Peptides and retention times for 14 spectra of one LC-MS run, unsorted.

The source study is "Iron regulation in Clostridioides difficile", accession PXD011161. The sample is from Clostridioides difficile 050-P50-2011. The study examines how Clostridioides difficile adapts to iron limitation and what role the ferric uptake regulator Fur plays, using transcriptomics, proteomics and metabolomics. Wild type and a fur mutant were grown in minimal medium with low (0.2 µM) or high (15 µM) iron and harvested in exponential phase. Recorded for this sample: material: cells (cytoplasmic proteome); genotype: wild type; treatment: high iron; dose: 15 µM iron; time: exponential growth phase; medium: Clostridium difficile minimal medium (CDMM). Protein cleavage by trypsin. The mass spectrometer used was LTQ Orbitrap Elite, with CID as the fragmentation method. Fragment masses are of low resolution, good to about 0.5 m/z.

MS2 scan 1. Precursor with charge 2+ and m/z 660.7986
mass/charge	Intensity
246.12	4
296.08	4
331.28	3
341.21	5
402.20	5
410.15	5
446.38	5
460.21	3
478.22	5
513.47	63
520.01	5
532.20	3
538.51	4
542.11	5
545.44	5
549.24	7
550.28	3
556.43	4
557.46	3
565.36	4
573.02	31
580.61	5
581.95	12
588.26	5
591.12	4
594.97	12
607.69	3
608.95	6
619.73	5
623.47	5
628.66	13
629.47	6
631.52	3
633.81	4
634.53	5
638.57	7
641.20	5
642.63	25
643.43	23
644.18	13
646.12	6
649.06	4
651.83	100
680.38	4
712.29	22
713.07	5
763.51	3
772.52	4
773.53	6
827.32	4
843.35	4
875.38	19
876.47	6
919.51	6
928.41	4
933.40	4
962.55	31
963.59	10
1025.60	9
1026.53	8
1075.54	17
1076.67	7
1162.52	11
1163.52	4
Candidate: SASLSYYADESK [secure]
Matched peaks: y4 478.22; y5 549.24; y6 712.29; y7 875.38; y8 962.55; y9 1075.54; y10 1162.52; y10++ 581.95; b3 246.12; b8 843.35; y4-H2O 460.21; y5-NH3 532.20; y10-H2O++ 573.02; b4-H2O 341.21; a4 331.28; parent-H2O++ 651.83; y5 M+1 550.28; y7 M+1 876.47; y8 M+1 963.59; y9 M+1 1076.67; y10 M+1 1163.52
Retention time: 38.8 min

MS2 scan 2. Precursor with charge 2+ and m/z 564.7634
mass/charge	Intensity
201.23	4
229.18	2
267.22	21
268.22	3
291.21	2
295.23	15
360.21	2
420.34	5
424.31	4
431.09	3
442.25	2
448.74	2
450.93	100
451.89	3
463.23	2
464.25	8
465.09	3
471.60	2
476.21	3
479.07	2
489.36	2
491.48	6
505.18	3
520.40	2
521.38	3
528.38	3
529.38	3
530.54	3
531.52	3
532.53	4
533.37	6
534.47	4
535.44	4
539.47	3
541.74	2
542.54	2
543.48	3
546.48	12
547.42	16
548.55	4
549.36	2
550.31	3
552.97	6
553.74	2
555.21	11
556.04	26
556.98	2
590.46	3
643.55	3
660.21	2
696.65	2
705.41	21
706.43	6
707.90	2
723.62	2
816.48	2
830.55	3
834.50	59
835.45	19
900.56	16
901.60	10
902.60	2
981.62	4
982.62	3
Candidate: FFEGDIEGSK [secure]
Matched peaks: y3 291.21; y4 420.34; y5 533.37; y7 705.41; y8 834.50; y9 981.62; b2 295.23; b3 424.31; y8-H2O 816.48; b4-H2O 463.23; a2 267.22; parent-H2O++ 556.04; y7 M+1 706.43; y8 M+1 835.45
Retention time: 45.2 min

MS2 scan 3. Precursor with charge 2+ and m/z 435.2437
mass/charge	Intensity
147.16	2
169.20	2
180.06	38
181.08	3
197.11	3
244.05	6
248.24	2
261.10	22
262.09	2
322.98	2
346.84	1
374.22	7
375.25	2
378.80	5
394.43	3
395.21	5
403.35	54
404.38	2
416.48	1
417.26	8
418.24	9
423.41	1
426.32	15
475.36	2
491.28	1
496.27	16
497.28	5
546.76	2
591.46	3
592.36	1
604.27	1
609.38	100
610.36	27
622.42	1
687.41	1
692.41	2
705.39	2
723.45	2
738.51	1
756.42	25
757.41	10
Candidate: IM(+15.99)LTFTK [secure]
Matched peaks: y1 147.16; y2 248.24; y3 395.21; y4 496.27; y5 609.38; y6 756.42; y6++ 378.80; b2 261.10; b3 374.22; y5-H2O 591.46; parent-H2O++ 426.32; b3 M+1 375.25; y4 M+1 497.28; y5 M+1 610.36; y6 M+1 757.41
Retention time: 46.6 min

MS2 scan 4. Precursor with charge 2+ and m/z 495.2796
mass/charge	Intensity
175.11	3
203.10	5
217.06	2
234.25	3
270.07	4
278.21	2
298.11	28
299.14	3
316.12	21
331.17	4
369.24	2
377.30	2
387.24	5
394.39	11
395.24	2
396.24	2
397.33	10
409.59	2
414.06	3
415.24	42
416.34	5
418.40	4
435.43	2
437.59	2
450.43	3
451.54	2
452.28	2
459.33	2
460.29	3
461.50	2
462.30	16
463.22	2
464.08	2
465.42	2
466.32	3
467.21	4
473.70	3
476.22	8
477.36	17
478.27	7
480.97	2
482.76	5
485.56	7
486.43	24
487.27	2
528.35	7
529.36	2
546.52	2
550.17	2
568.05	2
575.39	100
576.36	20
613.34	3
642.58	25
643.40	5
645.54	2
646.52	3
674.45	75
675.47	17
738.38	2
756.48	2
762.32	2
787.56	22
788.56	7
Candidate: DSLVIDISK [secure]
Matched peaks: y2 234.25; y4 462.30; y5 575.39; y6 674.45; y7 787.56; y7++ 394.39; b2 203.10; b3 316.12; b4 415.24; b5 528.35; b6 643.40; b7 756.48; b3-H2O 298.11; b4-H2O 397.33; a2 175.11; a4 387.24; parent-H2O++ 486.43; b4 M+1 416.34; y4 M+1 463.22; b5 M+1 529.36; y5 M+1 576.36; y6 M+1 675.47; y7 M+1 788.56
Retention time: 53.3 min

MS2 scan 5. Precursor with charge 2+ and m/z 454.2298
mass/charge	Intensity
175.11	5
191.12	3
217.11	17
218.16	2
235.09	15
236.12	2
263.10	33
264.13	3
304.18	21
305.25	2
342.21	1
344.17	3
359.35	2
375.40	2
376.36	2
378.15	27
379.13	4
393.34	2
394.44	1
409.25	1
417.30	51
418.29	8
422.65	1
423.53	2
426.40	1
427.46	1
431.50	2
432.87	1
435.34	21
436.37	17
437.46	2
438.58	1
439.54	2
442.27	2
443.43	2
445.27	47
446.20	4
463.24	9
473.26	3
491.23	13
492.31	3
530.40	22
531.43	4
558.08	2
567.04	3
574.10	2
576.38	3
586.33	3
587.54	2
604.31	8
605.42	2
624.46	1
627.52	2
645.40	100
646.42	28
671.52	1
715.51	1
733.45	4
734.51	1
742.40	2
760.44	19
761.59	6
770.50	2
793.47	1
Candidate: FDDLLER [secure]
Matched peaks: y1 175.11; y2 304.18; y3 417.30; y4 530.40; y5 645.40; y6 760.44; b2 263.10; b3 378.15; b4 491.23; b5 604.31; b6 733.45; b4-H2O 473.26; b5-H2O 586.33; a2 235.09; a4 463.24; a5 576.38; parent-H2O++ 445.27; b3 M+1 379.13; y3 M+1 418.29; b4 M+1 492.31; y4 M+1 531.43; b5 M+1 605.42; y5 M+1 646.42; b6 M+1 734.51; y6 M+1 761.59
Retention time: 49.0 min

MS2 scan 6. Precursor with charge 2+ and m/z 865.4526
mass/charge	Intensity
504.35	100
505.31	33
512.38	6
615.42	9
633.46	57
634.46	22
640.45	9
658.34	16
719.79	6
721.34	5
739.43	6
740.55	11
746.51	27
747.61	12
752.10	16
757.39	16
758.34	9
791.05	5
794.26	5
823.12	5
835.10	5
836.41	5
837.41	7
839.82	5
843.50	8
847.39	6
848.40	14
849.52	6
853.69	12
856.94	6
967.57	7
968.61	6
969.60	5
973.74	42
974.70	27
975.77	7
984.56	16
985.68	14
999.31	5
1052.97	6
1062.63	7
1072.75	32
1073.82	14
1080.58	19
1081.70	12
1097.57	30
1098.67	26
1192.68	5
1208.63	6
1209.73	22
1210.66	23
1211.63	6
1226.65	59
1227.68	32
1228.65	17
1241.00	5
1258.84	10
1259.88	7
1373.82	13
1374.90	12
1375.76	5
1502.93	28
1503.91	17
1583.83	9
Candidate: NIEDGEVNLLEPLFK [secure]
Matched peaks: y4 504.35; y5 633.46; y6 746.51; y8 973.74; y9 1072.75; y11 1258.84; y12 1373.82; y13 1502.93; y13++ 752.10; b6 658.34; b7 757.39; b9 984.56; b10 1097.57; b11 1226.65; b14 1583.83; y5-H2O 615.42; b5-NH3 512.38; b6-H2O 640.45; b7-H2O 739.43; b9-NH3 967.57; b10-NH3 1080.58; b11-H2O 1208.63; a8 843.50; y4 M+1 505.31; y5 M+1 634.46; y6 M+1 747.61; b7 M+1 758.34; y8 M+1 974.70; y9 M+1 1073.82; b10-NH3 M+1 1081.70; b10 M+1 1098.67; b11 M+1 1227.68; y11 M+1 1259.88; y12 M+1 1374.90; y13 M+1 1503.91
Retention time: 76.5 min

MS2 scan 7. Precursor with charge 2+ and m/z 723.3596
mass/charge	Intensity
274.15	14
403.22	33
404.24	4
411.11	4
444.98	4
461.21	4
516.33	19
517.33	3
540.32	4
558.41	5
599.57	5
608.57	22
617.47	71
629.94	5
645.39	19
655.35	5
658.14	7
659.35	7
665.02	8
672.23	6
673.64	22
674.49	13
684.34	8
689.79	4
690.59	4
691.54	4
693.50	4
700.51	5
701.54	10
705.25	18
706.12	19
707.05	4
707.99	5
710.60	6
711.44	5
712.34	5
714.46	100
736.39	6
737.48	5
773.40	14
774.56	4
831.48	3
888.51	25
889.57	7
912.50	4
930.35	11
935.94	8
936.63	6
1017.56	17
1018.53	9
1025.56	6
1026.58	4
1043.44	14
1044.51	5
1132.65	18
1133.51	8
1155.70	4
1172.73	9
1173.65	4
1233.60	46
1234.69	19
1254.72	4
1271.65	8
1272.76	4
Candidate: VLTDEDQEIEVR [secure]
Matched peaks: y2 274.15; y3 403.22; y4 516.33; y5 645.39; y6 773.40; y7 888.51; y8 1017.56; y9 1132.65; y10 1233.60; y10++ 617.47; b8 930.35; b9 1043.44; b10 1172.73; b11 1271.65; b5-H2O 540.32; b6-H2O 655.35; b8-H2O 912.50; b9-H2O 1025.56; parent-H2O++ 714.46; y3 M+1 404.24; y4 M+1 517.33; y6 M+1 774.56; y7 M+1 889.57; y8 M+1 1018.53; b9 M+1 1044.51; y9 M+1 1133.51; b10 M+1 1173.65; y10 M+1 1234.69; b11 M+1 1272.76
Retention time: 44.5 min

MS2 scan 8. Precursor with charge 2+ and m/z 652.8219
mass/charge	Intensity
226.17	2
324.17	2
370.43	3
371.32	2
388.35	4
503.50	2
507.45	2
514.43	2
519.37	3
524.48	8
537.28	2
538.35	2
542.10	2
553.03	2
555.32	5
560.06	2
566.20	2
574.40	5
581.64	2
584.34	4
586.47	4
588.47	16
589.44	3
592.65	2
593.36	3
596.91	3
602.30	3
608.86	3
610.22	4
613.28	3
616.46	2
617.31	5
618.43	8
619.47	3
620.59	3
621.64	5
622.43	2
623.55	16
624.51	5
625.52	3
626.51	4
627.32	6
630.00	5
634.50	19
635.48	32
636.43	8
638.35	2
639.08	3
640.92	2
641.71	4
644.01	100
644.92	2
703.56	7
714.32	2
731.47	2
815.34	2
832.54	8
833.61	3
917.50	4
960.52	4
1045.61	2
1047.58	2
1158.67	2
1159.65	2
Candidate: EGASKEEADQIK [secure]
Matched peaks: y3 388.35; y4 503.50; y5 574.40; y7 832.54; y8 960.52; y9++ 524.48; y11++ 588.47; b6 602.30; b9 917.50; y3-H2O 370.43; b6-H2O 584.34; parent-H2O++ 644.01; y7 M+1 833.61
Retention time: 17.8 min

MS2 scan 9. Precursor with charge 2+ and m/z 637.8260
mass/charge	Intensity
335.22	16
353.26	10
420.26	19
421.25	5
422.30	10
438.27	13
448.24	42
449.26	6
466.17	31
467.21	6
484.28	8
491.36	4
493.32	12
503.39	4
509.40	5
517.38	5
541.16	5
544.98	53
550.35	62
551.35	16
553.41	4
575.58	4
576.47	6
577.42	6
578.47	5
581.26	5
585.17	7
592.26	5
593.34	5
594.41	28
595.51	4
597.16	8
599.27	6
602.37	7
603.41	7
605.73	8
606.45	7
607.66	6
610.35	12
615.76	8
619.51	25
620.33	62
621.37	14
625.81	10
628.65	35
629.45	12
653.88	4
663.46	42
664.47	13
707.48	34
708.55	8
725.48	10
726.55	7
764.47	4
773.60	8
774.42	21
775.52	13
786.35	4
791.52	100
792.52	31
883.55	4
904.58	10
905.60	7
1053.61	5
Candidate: EGPSIQLGAM(+15.99)AGK [secure]
Matched peaks: y4 422.30; y5 493.32; y6 550.35; y7 663.46; y8 791.52; y9 904.58; y11++ 544.98; b5 484.28; b7 725.48; y8-NH3 774.42; b4-H2O 353.26; b5-H2O 466.17; b6-H2O 594.41; b7-H2O 707.48; b8-H2O 764.47; b11-H2O 1053.61; parent-H2O++ 628.65; b5-H2O M+1 467.21; y6 M+1 551.35; b6-H2O M+1 595.51; y7 M+1 664.47; y8-NH3 M+1 775.52; y8 M+1 792.52; y9 M+1 905.60
Retention time: 39.6 min

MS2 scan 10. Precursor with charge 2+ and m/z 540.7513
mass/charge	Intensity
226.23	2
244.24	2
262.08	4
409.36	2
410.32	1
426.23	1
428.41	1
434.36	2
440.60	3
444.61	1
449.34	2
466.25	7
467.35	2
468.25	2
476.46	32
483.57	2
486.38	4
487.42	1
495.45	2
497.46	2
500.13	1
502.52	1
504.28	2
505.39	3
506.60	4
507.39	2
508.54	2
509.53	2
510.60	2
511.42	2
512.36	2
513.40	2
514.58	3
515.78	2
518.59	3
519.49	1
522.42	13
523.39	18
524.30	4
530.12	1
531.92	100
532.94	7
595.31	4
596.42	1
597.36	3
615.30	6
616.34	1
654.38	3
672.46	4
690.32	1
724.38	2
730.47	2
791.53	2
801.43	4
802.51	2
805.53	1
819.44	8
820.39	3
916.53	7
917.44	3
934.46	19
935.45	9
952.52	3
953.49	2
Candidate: EAREEGFDK [secure]
Matched peaks: y2 262.08; y3 409.36; y4 466.25; y5 595.31; y6 724.38; y8++ 476.46; b4 486.38; b5 615.30; b6 672.46; b7 819.44; b8 934.46; b5-H2O 597.36; b6-H2O 654.38; b7-H2O 801.43; b8-H2O 916.53; parent-H2O++ 531.92; y4 M+1 467.35; b4 M+1 487.42; y5 M+1 596.42; b5 M+1 616.34; b7-H2O M+1 802.51; b7 M+1 820.39; b8 M+1 935.45
Retention time: 17.2 min

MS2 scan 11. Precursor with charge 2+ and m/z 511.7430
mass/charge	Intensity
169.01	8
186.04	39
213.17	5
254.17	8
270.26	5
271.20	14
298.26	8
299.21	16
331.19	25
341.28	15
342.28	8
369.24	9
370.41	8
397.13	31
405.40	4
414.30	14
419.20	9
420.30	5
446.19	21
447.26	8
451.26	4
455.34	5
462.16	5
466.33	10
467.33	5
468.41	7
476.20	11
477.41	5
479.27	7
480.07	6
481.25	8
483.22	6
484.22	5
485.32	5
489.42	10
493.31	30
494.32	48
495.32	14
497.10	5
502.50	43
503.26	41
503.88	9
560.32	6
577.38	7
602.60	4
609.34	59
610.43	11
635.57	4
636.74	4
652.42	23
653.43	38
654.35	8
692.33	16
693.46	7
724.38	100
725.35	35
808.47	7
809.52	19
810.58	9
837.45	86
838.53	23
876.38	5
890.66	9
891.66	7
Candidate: ANIDYDPSK [secure]
Matched peaks: y3 331.19; y4 446.19; y5 609.34; y6 724.38; y7 837.45; y7++ 419.20; y8++ 476.20; b2 186.04; b3 299.21; b4 414.30; b5 577.38; b6 692.33; b8 876.38; b2-NH3 169.01; b5-NH3 560.32; a3 271.20; parent-H2O++ 502.50; y4 M+1 447.26; y5 M+1 610.43; b6 M+1 693.46; y6 M+1 725.35; y7 M+1 838.53
Retention time: 30.0 min

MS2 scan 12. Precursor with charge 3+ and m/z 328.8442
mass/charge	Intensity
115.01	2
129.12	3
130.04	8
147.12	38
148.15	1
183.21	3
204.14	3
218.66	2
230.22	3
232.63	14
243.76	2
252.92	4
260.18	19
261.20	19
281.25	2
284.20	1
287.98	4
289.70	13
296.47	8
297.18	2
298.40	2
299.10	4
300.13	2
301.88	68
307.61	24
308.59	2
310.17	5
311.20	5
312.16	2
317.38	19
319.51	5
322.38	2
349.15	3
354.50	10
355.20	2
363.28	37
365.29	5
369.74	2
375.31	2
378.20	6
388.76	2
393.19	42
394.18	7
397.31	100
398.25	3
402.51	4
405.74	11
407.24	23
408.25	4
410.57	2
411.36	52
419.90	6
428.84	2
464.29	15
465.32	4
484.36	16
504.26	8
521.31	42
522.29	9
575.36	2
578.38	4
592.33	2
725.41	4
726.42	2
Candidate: KTYANM(+15.99)IK [secure]
Matched peaks: y1 147.12; y2 260.18; y3 407.24; y3++ 204.14; y4 521.31; y5 592.33; y6++ 378.20; y7++ 428.84; b2 230.22; b3 393.19; b4 464.29; b4++ 232.63; b5 578.38; b5++ 289.70; b6 725.41; b6++ 363.28; y1-H2O 129.12; y4-NH3 504.26; a3 365.29; b3 M+1 394.18; y3 M+1 408.25; b4 M+1 465.32; y4 M+1 522.29; b6 M+1 726.42
Retention time: 14.9 min

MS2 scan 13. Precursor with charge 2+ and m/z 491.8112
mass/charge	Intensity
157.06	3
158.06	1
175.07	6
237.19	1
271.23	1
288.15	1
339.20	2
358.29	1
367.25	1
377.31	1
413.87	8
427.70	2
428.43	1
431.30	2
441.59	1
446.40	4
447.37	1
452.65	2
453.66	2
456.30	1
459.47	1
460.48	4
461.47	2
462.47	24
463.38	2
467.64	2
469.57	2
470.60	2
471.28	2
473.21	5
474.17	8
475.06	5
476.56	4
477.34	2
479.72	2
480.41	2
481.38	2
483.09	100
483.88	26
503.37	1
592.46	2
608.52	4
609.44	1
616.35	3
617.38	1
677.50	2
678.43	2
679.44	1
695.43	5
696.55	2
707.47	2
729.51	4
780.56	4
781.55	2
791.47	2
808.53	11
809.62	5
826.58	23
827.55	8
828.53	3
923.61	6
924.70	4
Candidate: RPLLQSIR [secure]
Matched peaks: y1 175.07; y5 616.35; y6 729.51; y7 826.58; y7++ 413.87; b5 608.52; b6 695.43; b7 808.53; y1-H2O 157.06; b4-H2O 462.47; b6-H2O 677.50; b7-NH3 791.47; a7 780.56; parent-H2O++ 483.09; b5 M+1 609.44; y5 M+1 617.38; b6 M+1 696.55; b7 M+1 809.62; y7 M+1 827.55
Retention time: 35.5 min

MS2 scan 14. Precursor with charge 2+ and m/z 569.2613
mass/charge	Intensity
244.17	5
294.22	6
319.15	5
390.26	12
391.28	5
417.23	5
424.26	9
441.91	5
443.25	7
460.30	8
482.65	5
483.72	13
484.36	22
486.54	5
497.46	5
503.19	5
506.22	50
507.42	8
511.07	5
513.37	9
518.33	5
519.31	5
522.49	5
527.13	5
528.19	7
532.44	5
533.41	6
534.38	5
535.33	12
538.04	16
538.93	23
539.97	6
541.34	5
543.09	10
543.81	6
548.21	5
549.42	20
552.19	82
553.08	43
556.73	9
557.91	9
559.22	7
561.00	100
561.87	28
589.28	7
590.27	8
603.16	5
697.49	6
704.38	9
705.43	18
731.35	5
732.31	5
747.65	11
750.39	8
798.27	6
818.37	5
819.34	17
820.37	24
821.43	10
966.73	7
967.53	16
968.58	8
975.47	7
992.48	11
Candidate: GNFDDAQSGVK [secure]
Matched peaks: y4 390.26; y5 518.33; y6 589.28; y7 704.38; y8 819.34; y9++ 483.72; b3 319.15; b5 549.42; b4-NH3 417.23; b6-NH3 603.16; b7-NH3 731.35; b8-NH3 818.37
Retention time: 27.1 min